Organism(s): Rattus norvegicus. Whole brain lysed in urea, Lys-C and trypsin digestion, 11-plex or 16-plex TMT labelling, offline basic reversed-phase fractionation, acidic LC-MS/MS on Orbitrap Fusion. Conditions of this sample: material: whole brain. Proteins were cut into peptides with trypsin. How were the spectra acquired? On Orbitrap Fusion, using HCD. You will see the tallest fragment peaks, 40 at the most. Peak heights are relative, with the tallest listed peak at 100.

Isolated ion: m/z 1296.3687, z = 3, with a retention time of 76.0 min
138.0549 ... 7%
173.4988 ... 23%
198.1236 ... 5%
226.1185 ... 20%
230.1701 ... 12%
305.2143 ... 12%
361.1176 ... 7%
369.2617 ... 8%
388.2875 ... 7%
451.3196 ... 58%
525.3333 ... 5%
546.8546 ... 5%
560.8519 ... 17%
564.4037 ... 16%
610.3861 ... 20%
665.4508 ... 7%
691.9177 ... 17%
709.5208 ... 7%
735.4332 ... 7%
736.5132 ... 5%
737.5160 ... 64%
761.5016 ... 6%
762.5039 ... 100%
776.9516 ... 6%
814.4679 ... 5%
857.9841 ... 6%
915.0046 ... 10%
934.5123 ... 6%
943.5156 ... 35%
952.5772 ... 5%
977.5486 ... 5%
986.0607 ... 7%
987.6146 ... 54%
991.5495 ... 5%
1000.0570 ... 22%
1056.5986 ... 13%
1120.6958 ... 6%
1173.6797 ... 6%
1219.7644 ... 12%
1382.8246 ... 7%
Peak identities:
- y1 +K(tmtpro), 451.3196
- y2 +I, 564.4037
- y3 +T, 665.4508
- y4 +P, 762.5039
- y6 +PQ, 987.6146
- y8 +GE, 1173.6797
- b1 +(tmtpro)-K(tmtpro), 737.5160
- b1++, 369.2617
- b4++ +PQS, 525.3333
- b5 +A, 1120.6958
- b5++, 560.8519
- b6 +V, 1219.7644
- b6++, 610.3861
- b7 +Y, 1382.8246
- b7++, 691.9177
- b8++ +S, 735.4332
- b10++ +TG, 814.4679
- b11++ +S, 857.9841
- b12++ +N, 915.0046
- b13++ +G, 943.5156
- b14++ +I, 1000.0570
- b15++ +L, 1056.5986
- b9-H2O++, 776.9516
- b13-H2O++, 934.5123
- b14-NH3++, 991.5495
- a1, 709.5208
- int(PQ-CO), 198.1236
- int(PQ), 226.1185
- int(C(cam)EA), 361.1176
- cleaved tag, 305.2143
Plausible peptides: {"(tmtpro)-K(tmtpro)PQSAVYSTGSNGILLC(cam)EAEGEPQPTIK(tmtpro)": 0.99}
Modified residues: a TMTpro tag on the N-terminus, a TMTpro tag on K1, carbamidomethylation on C17 and a TMTpro tag on K28
Calculated mass: 3886.0968 Da
Precursor error: -3.2 ppm
Explained intensity: 87%
Backbone bonds with an ion: 18 of 27
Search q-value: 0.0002